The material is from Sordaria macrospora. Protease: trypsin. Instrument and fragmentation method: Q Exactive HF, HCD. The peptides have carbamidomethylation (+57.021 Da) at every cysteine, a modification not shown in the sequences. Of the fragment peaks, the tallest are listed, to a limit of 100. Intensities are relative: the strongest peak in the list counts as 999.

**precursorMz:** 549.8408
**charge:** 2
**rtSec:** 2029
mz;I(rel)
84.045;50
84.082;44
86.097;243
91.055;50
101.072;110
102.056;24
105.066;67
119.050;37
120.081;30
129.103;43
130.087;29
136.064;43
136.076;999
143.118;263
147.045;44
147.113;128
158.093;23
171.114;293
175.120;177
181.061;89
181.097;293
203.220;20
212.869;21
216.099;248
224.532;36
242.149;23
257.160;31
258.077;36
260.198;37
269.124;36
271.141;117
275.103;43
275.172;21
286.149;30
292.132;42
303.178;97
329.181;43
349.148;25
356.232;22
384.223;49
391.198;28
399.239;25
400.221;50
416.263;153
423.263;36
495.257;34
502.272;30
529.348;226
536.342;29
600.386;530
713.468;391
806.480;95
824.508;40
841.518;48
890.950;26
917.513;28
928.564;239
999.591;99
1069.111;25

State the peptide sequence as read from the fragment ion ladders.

A precursor at m/z 549.8408 with charge 2+ means a neutral mass of 1097.667 Da.

y ladder (C-terminus first), start = water + proton (19.018):
y1 175.120: +156.102 = R
y2 303.178: +128.058 = Q
y3 416.263: +113.085 = L/I
y4 529.348: +113.085 = L/I
y5 600.386: +71.038 = A
y6 713.468: +113.082 = L/I
y7 841.518: +128.050 = Q
y8 928.564: +87.046 = S
y9 999.591: +71.027 = A
Whole peptide (MH+) minus the last y ion: 99.08 = V

The matched peptide is VASQLALLQR, calculated mass 1097.656 Da. Telling L from I takes more than these masses.

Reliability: high
Explained peaks:
mz,ion
600.386,y5
713.468,y6
171.114,b2
143.118,a2
216.099,int(SQ)
86.097,imm L/I
928.564,y8
529.348,y4
175.120,y1
416.263,y3
101.072,imm Q
999.591,y9
303.178,y2
84.045,imm Q-NH3
400.221,int(ASQL)
841.518,y7
329.181,int(SQL)
824.508,y7-NH3
286.149,y2-NH3
399.239,y3-NH3
242.149,int(QL)
158.093,y1-NH3